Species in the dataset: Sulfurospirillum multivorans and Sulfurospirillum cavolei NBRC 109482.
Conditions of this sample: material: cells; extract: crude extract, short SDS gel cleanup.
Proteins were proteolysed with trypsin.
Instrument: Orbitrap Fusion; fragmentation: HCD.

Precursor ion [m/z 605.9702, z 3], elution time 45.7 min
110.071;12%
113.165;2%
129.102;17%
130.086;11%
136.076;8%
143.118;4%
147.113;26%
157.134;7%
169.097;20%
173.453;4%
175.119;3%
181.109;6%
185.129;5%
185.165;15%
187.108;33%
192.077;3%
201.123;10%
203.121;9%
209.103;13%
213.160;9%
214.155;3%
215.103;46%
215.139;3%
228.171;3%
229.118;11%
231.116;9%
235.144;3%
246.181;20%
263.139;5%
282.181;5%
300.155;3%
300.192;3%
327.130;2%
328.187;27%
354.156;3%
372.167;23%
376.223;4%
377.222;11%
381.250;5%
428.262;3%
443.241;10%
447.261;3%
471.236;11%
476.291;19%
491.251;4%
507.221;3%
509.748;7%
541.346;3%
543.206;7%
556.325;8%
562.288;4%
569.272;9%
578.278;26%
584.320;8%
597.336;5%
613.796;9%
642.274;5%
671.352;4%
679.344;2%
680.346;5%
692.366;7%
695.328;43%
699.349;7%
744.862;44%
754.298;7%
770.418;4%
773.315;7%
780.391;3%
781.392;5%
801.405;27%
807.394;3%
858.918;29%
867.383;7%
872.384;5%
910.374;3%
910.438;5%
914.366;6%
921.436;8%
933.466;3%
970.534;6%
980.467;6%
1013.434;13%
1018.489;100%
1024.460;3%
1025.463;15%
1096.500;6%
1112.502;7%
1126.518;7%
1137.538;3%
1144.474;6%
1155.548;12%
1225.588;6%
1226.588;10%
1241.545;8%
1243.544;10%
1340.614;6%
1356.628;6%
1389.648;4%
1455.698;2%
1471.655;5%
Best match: VDIVYAHPNDTDVMVK
Match confidence: confident
Explained intensity: 72%
Bond coverage: 15 of 15
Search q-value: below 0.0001
Protein match: L-asparagine amidohydrolase (ansA, A0AA86AQI4)
Position in protein: 236-251
Species: Sulfurospirillum multivorans
Precursor neutral mass: 1814.889 Da
Peak identities: 110.071 imm. H, 129.102 y1-H2O, 130.086 y1-NH3, 136.076 imm. Y, 147.113 y1, 181.109 internal AH-CO, 185.165 internal IV-CO, 187.108 a2, 201.123 internal DI-CO, 203.121 internal VM-CO, 209.103 internal AH, 213.160 internal IV, 215.103 b2, 228.171 y2-H2O, 229.118 internal DI, 231.116 internal VM, 235.144 internal VY-CO, 246.181 y2, 263.139 internal VY, 300.192 a3, 327.130 internal PND, 328.187 b3, 372.167 internal YAH, 376.223 internal IVY, 377.222 y3, 447.261 internal IVYA, 471.236 internal VYAH, 476.291 y4, 491.251 internal DIVY, 509.748 y9^2, 543.206 internal PNDTD, 569.272 y10-H2O^2, 578.278 y10^2, 613.796 y11^2, 642.274 internal PNDTDV, 692.366 y6, 695.328 y12^2, 744.862 y13^2, 801.405 y14^2, 807.394 y7, 858.918 y15^2, 921.436 y8, 1018.489 y9, 1137.538 y10-H2O, 1155.548 y10, 1225.588 b11, 1226.588 y11, 1340.614 b12, 1389.648 y12